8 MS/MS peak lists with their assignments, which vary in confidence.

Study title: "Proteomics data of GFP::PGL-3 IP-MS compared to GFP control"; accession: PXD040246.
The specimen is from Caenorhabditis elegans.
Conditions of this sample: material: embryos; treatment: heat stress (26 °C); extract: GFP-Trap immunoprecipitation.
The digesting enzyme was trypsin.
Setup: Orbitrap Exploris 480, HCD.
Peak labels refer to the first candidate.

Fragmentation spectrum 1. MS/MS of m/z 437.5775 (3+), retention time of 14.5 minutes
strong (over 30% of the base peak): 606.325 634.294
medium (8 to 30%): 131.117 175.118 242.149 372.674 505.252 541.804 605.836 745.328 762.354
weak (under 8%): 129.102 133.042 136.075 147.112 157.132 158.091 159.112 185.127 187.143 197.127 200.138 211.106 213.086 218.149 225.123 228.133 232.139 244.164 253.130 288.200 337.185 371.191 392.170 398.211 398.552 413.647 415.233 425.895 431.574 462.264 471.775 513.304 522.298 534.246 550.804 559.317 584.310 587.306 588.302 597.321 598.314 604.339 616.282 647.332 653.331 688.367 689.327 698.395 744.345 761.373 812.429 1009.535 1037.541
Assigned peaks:
y1-NH3 158.091
y1 175.118
int LN-CO 200.138
b2 211.106
int LN 228.133
y7(2+) 415.233
precursor-H2O(3+) 431.574
y4 462.264
y8(2+) 471.775
y9(2+) 522.298
y10-H2O(2+) 541.804
y10(2+) 550.804
y5 559.317
y11-H2O(2+) 597.321
y11(2+) 606.325
y6-NH3 698.395
y7-NH3 812.429
a10 1009.535
b10 1037.541
Assignment: VQ[Ammonia-loss]GTLNRPTSVR (leaning, 65%); else anything else (doubtful, 35%)

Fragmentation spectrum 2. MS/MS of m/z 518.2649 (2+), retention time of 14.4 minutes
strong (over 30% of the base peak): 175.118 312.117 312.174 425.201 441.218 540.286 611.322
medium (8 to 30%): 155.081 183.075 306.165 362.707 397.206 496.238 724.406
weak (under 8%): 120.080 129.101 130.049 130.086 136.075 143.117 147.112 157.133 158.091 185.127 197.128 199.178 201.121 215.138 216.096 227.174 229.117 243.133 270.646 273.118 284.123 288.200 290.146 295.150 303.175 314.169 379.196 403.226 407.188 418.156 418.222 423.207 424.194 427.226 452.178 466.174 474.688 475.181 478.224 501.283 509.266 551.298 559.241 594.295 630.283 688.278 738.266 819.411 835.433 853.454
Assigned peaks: none made
Assignment: no confident match

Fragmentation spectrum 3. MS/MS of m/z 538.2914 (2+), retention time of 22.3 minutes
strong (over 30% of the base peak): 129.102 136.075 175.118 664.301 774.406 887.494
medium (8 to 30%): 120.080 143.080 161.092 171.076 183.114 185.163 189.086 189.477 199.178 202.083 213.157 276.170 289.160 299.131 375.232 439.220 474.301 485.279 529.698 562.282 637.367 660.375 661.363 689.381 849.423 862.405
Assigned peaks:
a2 161.092
b2-H2O 171.076
y1 175.118
b2 189.086
y2 276.170
y3 375.232
y4 474.301
y5 660.375
y6 774.406
y7 887.494
Assignment: STINE[Carbamidomethyl]VVTR (fairly confident, 90%)
Cleavages seen: 7 of 8

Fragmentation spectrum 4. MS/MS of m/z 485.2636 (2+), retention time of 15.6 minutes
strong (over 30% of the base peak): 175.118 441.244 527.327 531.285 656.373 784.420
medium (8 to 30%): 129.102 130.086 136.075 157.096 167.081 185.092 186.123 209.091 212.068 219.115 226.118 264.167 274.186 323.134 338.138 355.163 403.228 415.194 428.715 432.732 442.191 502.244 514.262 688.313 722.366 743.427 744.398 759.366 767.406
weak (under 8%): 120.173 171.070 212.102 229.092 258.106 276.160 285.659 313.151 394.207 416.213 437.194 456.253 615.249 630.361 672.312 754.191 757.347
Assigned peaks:
a2 157.096
b2-H2O 167.081
y1 175.118
b2 185.092
int PQ 226.118
int QE 258.106
y5(2+) 264.167
y2 274.186
b3 313.151
y8-NH3(2+) 432.732
y8(2+) 441.244
b4 442.191
y5 527.327
y6 656.373
y7-NH3 767.406
y7 784.420
Assignment: SPQEPGVVR at M+1 (confident, 99%)
Cleavages seen: 6 of 8

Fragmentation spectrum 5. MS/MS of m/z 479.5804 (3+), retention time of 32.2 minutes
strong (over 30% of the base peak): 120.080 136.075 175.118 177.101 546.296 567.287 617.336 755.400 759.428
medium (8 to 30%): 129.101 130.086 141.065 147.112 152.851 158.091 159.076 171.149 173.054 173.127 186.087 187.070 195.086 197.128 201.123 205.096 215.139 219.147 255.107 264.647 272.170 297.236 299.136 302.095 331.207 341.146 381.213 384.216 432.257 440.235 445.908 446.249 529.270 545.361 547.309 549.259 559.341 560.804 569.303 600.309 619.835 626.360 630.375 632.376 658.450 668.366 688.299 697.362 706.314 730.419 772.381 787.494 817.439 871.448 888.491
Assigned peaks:
immonium F 120.080
int SA-H2O 141.065
y1-NH3 158.091
int SA 159.076
int SI-CO 173.127
y1 175.118
a2 177.101
int GQ 186.087
int SI 201.123
b2 205.096
y5-H2O(2+) 264.647
y3 331.207
y4 432.257
y5-NH3 529.270
y5 546.296
y6-NH3 600.309
y6 617.336
b8-H2O 688.299
b8 706.314
y7 730.419
y9 888.491
Assignment: GFGQSAASIANTGVR at M+1 (confident, 99%)
Cleavages seen: 8 of 14

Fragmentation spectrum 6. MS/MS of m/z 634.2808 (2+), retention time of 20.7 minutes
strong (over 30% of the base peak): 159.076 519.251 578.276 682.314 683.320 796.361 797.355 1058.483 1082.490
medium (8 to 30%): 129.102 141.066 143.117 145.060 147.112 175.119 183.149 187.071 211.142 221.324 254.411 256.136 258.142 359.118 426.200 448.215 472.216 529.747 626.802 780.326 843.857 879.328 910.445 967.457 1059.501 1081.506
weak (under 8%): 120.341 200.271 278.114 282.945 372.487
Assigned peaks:
a2 159.076
y1 175.119
b2 187.071
b4 359.118
y4 448.215
y5 519.251
y6 682.314
y7 796.361
Assignment: DAN[Deamidated]GINYASADR (fairly confident, 90%)
Cleavages seen: 7 of 11

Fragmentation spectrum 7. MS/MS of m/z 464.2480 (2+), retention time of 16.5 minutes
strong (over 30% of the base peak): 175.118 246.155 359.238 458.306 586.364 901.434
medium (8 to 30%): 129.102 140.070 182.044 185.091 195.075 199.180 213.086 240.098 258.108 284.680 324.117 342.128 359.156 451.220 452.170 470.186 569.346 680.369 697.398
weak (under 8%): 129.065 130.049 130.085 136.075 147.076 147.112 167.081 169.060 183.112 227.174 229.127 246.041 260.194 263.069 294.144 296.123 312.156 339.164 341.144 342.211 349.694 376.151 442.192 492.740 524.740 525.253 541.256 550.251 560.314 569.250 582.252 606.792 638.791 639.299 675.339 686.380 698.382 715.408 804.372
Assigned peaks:
y1 175.118
a2 185.091
b2-H2O 195.075
b2 213.086
y2-NH3 229.127
int EQ-H2O 240.098
y2 246.155
int EQ 258.108
b3-H2O 324.117
int T[Dehydrated]EQ 341.144
b3 342.128
y3-NH3 342.211
y6-NH3(2+) 349.694
y3 359.238
a4 442.192
y4 458.306
b4 470.186
a5 541.256
b5 569.250
y5 586.364
y6-H2O 697.398
y6-NH3 698.382
y6 715.408
Assignment: ET[Dehydrated]EQVLAR (leaning, 65%); else E[Dehydrated]TEQVLAR (doubtful, 25%)
The peaks do not settle the modification site.

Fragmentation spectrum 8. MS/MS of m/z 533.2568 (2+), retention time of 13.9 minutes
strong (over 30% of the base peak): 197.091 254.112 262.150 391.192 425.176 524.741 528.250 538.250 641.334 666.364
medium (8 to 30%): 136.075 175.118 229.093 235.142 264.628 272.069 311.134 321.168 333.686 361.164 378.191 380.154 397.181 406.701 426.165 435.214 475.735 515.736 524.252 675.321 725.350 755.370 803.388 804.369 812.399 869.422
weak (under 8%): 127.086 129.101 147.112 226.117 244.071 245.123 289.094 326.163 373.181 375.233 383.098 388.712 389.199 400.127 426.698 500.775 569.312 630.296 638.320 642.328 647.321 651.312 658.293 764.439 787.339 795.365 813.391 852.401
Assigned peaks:
y1 175.118
b2 197.091
a3 226.117
int GGN 229.093
y2-NH3 245.123
b3 254.112
y2 262.150
b4 311.134
y5(2+) 321.168
y3-H2O 373.181
y6(2+) 378.191
y3 391.192
a5 397.181
y7(2+) 406.701
b5 425.176
y8-NH3(2+) 426.698
y8(2+) 435.214
precursor-H2O(2+) 524.252
precursor-NH3(2+) 524.741
y4 528.250
y5 641.334
a7 647.321
b7-NH3 658.293
b7 675.321
y6 755.370
b8-NH3 787.339
y7-NH3 795.365
y7 812.399
y8 869.422
Assignment: VN[Ammonia-loss]GGNLHESR (leaning, 75%); else anything else (doubtful, 25%)